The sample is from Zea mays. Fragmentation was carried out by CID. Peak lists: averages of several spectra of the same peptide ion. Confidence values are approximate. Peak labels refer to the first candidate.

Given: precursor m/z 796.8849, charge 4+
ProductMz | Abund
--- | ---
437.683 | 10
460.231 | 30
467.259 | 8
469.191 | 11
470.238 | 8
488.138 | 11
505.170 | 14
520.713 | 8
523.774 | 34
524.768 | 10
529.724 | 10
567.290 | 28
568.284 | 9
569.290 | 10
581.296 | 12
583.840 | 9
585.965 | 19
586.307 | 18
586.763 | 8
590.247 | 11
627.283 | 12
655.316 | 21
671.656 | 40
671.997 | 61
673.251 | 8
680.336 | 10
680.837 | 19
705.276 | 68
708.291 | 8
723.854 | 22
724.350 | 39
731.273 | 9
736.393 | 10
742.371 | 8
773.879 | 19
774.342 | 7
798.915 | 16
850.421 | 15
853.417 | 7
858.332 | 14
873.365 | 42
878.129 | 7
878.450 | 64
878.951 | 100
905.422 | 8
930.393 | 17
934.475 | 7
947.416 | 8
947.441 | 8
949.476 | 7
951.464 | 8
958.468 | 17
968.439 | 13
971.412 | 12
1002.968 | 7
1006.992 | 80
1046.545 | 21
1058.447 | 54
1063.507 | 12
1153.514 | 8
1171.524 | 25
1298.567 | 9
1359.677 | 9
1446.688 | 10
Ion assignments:
- y_4, 460.23
- y_7 +DFK, 850.42
- y_8 +V, 949.48
- y_9 +P, 1046.55
- y_9++, 523.77
- y_10++ +D, 581.30
- y_12 +PT, 1359.68
- y_12++, 680.34
- y_13 +S, 1446.69
- y_13++, 723.85
- y_16++ +PLV, 878.45
- y_16+++, 585.97
- y_17++ +C[Carbamidomethyl], 958.47
- y_18++ +P, 1006.99
- y_18+++, 671.66
- y_19++ +L, 1063.51
- b_5, 590.25
- b_6 +D, 705.28
- b_8 +PA, 873.37
- b_9 +G, 930.39
- int C[Carbamidomethyl]PLV, 470.24
- int QC[Carbamidomethyl]TD, 505.17
- int PC[Carbamidomethyl]PLV, 567.29
- int PC[Carbamidomethyl]PLV iso1, 568.28
- y_16+++ iso1, 586.31
- y_18+++ iso1, 672.00
- y_16++ iso1, 878.95
Putative IDs:
#1 TVQC[Carbamidomethyl]TDPAGQ[Deamidated]LPC[Carbamidomethyl]PLVSPTDPVDFKPESK, very strong, 99%
Chemical formula: C138H218N34O48S2 | Share of listed intensity explained: 63% | Backbone bonds with an ion: 15 of 28